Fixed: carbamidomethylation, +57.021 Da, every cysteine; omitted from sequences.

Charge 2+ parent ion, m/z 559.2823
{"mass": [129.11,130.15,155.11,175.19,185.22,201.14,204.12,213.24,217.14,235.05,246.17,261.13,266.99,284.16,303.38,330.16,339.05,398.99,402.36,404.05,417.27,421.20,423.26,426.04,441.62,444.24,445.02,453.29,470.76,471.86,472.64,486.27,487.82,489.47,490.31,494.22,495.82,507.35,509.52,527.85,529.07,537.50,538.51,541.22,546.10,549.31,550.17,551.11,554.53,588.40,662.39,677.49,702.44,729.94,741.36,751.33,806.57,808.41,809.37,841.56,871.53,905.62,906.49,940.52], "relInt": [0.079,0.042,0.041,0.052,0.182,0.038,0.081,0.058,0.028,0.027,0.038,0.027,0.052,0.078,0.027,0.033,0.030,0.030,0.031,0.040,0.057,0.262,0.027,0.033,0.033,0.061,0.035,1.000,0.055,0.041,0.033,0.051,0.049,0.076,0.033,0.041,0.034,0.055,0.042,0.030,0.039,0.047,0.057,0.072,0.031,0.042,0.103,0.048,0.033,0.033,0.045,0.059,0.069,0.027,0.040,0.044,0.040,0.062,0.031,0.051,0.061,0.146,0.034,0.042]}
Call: VLPGM[+15.9949]DGEVGK
Match confidence: 99%
Elemental formula: C47H80N12O17S
Theoretical neutral mass: 1116.5485 Da
Precursor error: +1.4 ppm
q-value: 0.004
Peaks accounted for: 204.12 is y2+ | 303.38 is y3+ | 489.47 is y5+ | 751.33 is y7+ | 808.41 is y8+ | 905.62 is y9+ | 453.29 is y9++ | 213.24 is b2+ | 185.22 is a2+ | 550.17 is p-H2O++ | 490.31 is y5+ isotope | 809.37 is y8+ isotope | 906.49 is y9+ isotope

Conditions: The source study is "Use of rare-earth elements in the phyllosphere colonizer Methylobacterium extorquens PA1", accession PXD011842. Material from Methylorubrum extorquens PA1 was analysed. Experimental condition: strain: PA1; material: bacterial cells; setting: in planta (Arabidopsis thaliana phyllosphere). The digestion used trypsin. Mass spectrometer Orbitrap Fusion, fragmentation HCD. Expect fragment mass errors of up to 0.5 m/z.